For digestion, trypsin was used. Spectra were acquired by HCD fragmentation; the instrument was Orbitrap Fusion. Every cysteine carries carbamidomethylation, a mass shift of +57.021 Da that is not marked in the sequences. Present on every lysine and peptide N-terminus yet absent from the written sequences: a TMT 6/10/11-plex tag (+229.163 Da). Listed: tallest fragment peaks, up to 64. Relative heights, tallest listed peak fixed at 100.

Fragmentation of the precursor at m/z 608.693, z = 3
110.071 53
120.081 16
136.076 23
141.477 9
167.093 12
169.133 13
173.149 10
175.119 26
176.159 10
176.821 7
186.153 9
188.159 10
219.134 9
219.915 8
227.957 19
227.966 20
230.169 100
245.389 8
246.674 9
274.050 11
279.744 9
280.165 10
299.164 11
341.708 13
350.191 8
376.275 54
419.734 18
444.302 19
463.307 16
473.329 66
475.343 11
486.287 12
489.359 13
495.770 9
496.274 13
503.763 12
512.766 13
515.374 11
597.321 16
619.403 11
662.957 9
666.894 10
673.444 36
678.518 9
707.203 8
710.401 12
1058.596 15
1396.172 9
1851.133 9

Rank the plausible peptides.
EHTIQADLTLPK (prob. 0.99)

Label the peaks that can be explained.
immonium H = 110.071, whole tag = 230.169, b3++ = 299.164, y1 = 376.275, b5++ = 419.734, y2 = 473.329, b2 = 496.274, b7-H2O++ = 503.763, b7++ = 512.766, b3 = 597.321, b4 = 710.401

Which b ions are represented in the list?
b2, b3, b4, b5 and b7.